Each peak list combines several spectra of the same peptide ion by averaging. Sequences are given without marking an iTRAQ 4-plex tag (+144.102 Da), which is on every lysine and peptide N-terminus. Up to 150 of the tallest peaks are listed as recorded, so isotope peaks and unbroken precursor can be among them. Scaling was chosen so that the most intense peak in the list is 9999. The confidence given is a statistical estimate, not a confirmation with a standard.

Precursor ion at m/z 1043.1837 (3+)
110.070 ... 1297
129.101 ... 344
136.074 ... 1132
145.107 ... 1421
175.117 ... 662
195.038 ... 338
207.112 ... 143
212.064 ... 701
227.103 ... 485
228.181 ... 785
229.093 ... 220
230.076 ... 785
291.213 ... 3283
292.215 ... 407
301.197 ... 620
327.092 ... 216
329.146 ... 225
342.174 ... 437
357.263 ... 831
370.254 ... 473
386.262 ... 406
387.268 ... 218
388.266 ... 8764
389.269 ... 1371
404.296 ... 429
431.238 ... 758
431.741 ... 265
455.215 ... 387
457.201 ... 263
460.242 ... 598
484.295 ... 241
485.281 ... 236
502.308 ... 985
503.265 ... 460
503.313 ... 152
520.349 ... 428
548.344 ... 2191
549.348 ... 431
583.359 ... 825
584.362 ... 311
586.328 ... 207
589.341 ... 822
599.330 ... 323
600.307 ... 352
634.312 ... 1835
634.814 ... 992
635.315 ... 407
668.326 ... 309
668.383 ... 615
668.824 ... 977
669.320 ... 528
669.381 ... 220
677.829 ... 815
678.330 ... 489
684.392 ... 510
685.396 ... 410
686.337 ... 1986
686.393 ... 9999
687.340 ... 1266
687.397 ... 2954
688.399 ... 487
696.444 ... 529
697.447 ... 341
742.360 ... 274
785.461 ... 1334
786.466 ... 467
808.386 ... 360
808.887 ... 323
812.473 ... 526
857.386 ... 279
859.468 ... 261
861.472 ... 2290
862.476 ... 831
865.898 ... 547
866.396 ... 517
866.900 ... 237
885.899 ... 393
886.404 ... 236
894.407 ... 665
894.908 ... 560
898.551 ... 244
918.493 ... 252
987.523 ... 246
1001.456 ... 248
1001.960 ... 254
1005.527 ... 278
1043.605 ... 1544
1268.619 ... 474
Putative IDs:
#1 MKPTDGSFDSFNDGVDNNLVPSNPK	99%
Modified residues: only the fixed ones
Elemental formula: C127[13C]9H211N34[15N]3O45S
Backbone bonds with an ion: 17 of 24
Fragment assignments:
| m/z | ion |
|---|---|
| 291.213 | y1 |
| 388.266 | y2 |
| 502.308 | y3 |
| 589.341 | y4 |
| 686.393 | y5 |
| 785.461 | y6 |
| 898.551 | y7 |
| 548.344 | b2 |
| 861.472 | b5 |
| 431.238 | b5++ |
| 918.493 | b6 |
| 1005.527 | b7 |
| 503.265 | b7++ |
| 634.312 | b9++ |
| 677.829 | b10++ |
| 808.386 | b12++ |
| 865.898 | b13++ |
| 894.407 | b14++ |
| 1001.456 | b16++ |
| 370.254 | y2-H2O |
| 484.295 | y3-H2O |
| 485.281 | y3-NH3 |
| 668.383 | y5-H2O |
| 987.523 | b7-H2O |
| 668.824 | b10-H2O++ |
| 742.360 | b11-H2O++ |
| 857.386 | b13-NH3++ |
| 885.899 | b14-NH3++ |
| 520.349 | a2 |
| 229.093 | internal NN |
| 230.076 | internal ND |
| 329.146 | internal VDN |
| 342.174 | internal NNL |
| 457.201 | internal DNNL |
| 586.328 | internal KPTD |
| 145.107 | cleaved tag |
| 292.215 | y1 13C |
| 389.269 | y2 13C |
| 431.741 | b5++ 13C |
| 503.313 | y3 13C |
| 549.348 | b2 13C |
| 634.814 | b9++ 13C |
| 635.315 | b9++ 13C2 |
| 669.320 | b10-H2O++ 13C |
| 669.381 | y5-H2O 13C |
| 678.330 | b10++ 13C |
| 687.397 | y5 13C |
| 688.399 | y5 13C2 |
| 786.466 | y6 13C |
| 808.887 | b12++ 13C |
| 862.476 | b5 13C |
| 866.396 | b13++ 13C |
| 866.900 | b13++ 13C2 |
| 886.404 | b14-NH3++ 13C |
| 894.908 | b14++ 13C |
| 1001.960 | b16++ 13C |

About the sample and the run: Sample species: Plasmodium falciparum. MS/MS fragmentation: HCD.